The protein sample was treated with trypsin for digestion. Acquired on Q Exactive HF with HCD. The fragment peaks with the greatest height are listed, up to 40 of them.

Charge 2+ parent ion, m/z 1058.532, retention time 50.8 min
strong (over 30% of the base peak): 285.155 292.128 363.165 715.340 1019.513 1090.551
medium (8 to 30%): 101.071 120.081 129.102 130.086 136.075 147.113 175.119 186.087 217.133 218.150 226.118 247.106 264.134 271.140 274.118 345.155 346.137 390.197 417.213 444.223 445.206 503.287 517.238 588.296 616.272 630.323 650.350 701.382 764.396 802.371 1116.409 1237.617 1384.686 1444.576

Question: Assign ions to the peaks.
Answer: 147.113 [y1]; 218.150 [y2]; 390.197 [y4]; 650.350 [y6]; 764.396 [y7]; 1019.513 [y10]; 1090.551 [y11]; 1237.617 [y12]; 1384.686 [y13]; 292.128 [b2]; 363.165 [b3]; 129.102 [y1-H2O]; 130.086 [y1-NH3]; 274.118 [b2-H2O]; 345.155 [b3-H2O]; 346.137 [b3-NH3]; 444.223 [b4-H2O]; 445.206 [b4-NH3]; 616.272 [b6-NH3]; 715.340 [b7-NH3]; 101.071 [a1]; 264.134 [a2]; 226.118 [internal APG]; 271.140 [internal VGN]; 517.238 [internal PGTNF]; 630.323 [internal PGTNFI]; 120.081 [imm F]; 136.075 [imm Y]

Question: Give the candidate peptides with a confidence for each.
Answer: QYAVGNVFFAPGTNFIGDAK [almost certain]

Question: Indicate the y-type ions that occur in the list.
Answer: y1, y2, y4, y6, y7, y10, y11, y12 and y13.